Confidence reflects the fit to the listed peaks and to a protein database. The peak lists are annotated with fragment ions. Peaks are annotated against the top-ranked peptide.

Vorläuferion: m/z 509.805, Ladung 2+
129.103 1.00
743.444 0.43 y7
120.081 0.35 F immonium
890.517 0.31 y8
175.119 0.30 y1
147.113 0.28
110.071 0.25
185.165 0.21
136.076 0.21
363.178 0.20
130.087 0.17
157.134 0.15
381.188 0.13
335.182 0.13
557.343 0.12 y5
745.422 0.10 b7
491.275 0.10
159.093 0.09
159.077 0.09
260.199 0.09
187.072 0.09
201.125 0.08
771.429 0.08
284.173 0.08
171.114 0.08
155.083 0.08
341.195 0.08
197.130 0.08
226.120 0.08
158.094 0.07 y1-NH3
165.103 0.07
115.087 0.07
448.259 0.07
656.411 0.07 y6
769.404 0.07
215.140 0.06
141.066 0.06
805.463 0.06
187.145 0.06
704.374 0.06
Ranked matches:
#1 KFSVSPVVR (confidence 99%)
Monoisotopic mass: 1017.5971 Da | Bond coverage: 6 of 8 | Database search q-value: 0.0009

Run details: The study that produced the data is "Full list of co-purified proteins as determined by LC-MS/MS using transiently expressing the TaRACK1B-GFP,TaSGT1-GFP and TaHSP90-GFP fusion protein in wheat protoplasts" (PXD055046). Sample from Triticum aestivum. GFP-tagged wheat proteins TaRACK1B, TaSGT1 and TaHSP90 were transiently expressed in wheat protoplasts and immunoprecipitated to identify their co-purifying interacting proteins by LC-MS/MS. Each run holds the pull-down of one bait protein. Sample details: material: protoplasts; genotype: transient expression of TaSGT1-GFP; treatment: bait TaSGT1-GFP; time: 16 h after transfection; extract: immunoprecipitation eluate. For digestion, trypsin was used. Dissociation method: HCD.